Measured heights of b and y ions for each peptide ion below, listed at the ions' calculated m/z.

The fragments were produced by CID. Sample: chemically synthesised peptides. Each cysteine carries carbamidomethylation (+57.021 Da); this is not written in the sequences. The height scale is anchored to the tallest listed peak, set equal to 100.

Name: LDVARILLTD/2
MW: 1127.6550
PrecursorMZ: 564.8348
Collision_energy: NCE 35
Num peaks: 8
235.092 22 y2
348.177 33 y3
498.316 100 b9 2+
508.293 11 y9 2+
555.325 44 b5
668.409 11 b6
781.493 78 b7
894.577 56 b8

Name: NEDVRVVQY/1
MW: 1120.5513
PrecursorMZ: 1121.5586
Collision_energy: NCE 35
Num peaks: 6
614.289 2 b5
664.378 2 y5
763.446 100 y6
812.426 2 b7
878.473 9 y7
940.485 10 b8

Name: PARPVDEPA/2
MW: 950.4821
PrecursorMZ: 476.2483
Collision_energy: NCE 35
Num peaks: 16
169.097 1 b2
187.108 52 y2
316.150 4 y3
318.677 18 b6 2+
325.198 12 b3
383.198 11 b7 2+
422.251 3 b4
427.722 1 y8 2+
431.177 1 y4
431.725 50 b8 2+
521.319 8 b5
627.298 9 y6
636.346 28 b6
765.389 100 b7
783.400 3 y7
854.437 1 y8

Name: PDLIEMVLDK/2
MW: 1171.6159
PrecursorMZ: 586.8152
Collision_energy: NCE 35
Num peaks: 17
213.087 30 b2
262.140 8 y2
326.171 42 b3
375.224 12 y3
439.255 17 b4
474.292 13 y4
538.289 1 y9 2+
568.298 15 b5
605.333 25 y5
699.338 9 b6
734.375 100 y6
798.407 10 b7
847.459 59 y7
911.491 7 b8
960.543 54 y8
1026.518 9 b9
1075.570 19 y9

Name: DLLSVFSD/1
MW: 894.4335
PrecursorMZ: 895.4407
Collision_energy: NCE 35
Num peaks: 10
342.202 7 b3
368.145 6 y3
429.234 7 b4
467.214 8 y4
528.303 36 b5
554.246 21 y5
667.330 17 y6
675.371 100 b6
762.403 69 b7
780.414 3 y7

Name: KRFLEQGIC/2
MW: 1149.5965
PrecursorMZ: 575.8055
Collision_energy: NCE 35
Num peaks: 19
179.048 38 y1
285.203 8 b2
292.133 11 y2
337.703 2 b5 2+
349.154 6 y3
401.732 11 b6 2+
430.243 8 b7 2+
432.272 4 b3
477.213 37 y4
486.785 100 b8 2+
545.356 34 b4
606.255 4 y5
674.398 47 b5
719.339 1 y6
802.457 32 b6
859.478 16 b7
866.408 6 y7
972.562 96 b8
1022.509 11 y8